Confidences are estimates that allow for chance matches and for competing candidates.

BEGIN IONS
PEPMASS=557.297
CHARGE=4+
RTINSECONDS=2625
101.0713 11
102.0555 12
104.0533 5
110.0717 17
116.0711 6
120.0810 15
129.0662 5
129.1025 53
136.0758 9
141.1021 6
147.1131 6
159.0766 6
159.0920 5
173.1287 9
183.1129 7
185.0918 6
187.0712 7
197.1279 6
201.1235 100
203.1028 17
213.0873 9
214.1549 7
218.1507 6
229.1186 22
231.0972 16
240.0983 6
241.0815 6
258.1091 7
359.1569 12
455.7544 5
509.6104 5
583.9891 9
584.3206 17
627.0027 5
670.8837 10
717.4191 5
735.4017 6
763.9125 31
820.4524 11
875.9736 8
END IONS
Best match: DLTEQIGETGKSIHELEKAK
P(correct): 0.90
Modified residues: none | Molecular formula: C95H160N26O35 | Monoisotopic mass: 2225.1539 Da | Intensity explained: 75% | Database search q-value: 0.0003 | Measured neutral mass: 2225.159 Da
Ions assigned: 101.07 (immonium Q); 102.06 (immonium E); 110.07 (immonium H); 129.10 (y1-H2O); 147.11 (y1); 159.08 (internal TG); 187.07 (internal GE); 201.12 (a2); 203.10 (internal TE-CO); 213.09 (internal TE-H2O); 218.15 (y2); 229.12 (b2); 231.10 (internal TE); 240.10 (internal EQ-H2O); 258.11 (internal EQ); 359.16 (internal TEQ); 509.61 (y14^3+); 670.88 (y12^2+); 717.42 (y6); 735.40 (y13^2+); 763.91 (y14^2+); 820.45 (y15^2+); 875.97 (y16-NH3^2+)

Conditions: The sample was sourced from Siniperca chuatsi. Note that the peptides were measured with no protease digestion. Mass spectrometer Q Exactive HF, fragmentation HCD.